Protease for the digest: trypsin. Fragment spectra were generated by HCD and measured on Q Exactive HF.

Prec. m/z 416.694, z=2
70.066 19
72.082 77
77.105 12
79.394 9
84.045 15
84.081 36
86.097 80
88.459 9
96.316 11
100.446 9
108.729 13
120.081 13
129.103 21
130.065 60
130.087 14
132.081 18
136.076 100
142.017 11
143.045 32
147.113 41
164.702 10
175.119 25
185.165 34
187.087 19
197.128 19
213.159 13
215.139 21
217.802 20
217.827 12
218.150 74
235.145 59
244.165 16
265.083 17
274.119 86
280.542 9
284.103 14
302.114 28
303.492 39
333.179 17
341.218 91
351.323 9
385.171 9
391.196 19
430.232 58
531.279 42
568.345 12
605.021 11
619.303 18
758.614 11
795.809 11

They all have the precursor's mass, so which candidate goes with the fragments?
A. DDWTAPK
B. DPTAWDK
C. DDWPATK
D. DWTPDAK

Candidate D: DWTPDAK. The matched b and y ions number 2 for A, 2 for B, 1 for C and 6 for D.

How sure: firm
What each peak is: 70.07 imm. P; 84.08 imm. K-NH3; 129.10 y1-H2O; 130.09 y1-NH3; 147.11 y1; 218.15 y2; 274.12 a2; 284.10 b2-H2O; 302.11 b2; 333.18 y3; 385.17 internal TPDA; 430.23 y4; 531.28 y5